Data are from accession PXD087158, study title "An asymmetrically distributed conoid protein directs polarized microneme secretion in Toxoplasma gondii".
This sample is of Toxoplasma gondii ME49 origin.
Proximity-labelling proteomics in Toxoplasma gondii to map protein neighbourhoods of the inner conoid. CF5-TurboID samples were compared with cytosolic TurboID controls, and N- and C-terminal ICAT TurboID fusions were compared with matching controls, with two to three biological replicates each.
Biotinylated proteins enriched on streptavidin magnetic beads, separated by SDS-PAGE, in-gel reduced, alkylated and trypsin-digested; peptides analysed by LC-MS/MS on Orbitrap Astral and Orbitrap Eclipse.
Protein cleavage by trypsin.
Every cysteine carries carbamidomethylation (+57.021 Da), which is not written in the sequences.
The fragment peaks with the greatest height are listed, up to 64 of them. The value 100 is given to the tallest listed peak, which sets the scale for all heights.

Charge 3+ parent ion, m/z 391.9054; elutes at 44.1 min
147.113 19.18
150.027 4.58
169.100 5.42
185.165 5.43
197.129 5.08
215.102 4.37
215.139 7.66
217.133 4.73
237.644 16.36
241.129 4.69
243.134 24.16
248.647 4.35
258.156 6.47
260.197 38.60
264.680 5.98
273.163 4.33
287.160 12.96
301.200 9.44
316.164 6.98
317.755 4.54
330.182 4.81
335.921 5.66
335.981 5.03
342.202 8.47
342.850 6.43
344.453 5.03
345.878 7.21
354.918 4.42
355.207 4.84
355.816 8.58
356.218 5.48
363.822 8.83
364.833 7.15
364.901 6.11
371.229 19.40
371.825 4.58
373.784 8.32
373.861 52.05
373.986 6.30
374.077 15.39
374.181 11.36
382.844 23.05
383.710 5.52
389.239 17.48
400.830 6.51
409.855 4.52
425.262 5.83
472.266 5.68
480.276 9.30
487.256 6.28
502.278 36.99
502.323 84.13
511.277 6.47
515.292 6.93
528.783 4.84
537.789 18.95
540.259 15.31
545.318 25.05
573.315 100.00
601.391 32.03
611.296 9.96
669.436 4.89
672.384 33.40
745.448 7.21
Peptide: TRPFAVLELK - very high
Formula: C55H92N14O14; Theoretical neutral mass: 1172.6917 Da; Precursor error: +2.2 ppm; Bonds covered: 8 of 9; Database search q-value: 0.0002; Source protein: CW-type Zinc Finger protein (TGME49_221200, S8GJC2); Location: 1210-1219; Organism: Toxoplasma gondii; Order not shown by the fragments: T1-R2
Peak identities: y1 at 147.11 | b3-H2O++ at 169.10 | int LE-CO at 215.14 | b2-NH3 at 241.13 | int LE at 243.13 | b2 at 258.16 | y2 at 260.20 | b5++ at 287.16 | y5++ at 301.20 | int PFA at 316.16 | int VLE at 342.20 | b3 at 355.21 | int LEL at 356.22 | y3-H2O at 371.23 | y3 at 389.24 | int RPFA at 472.27 | b4 at 502.28 | y4 at 502.32 | a5 at 545.32 | b5 at 573.32 | y5 at 601.39 | b6 at 672.38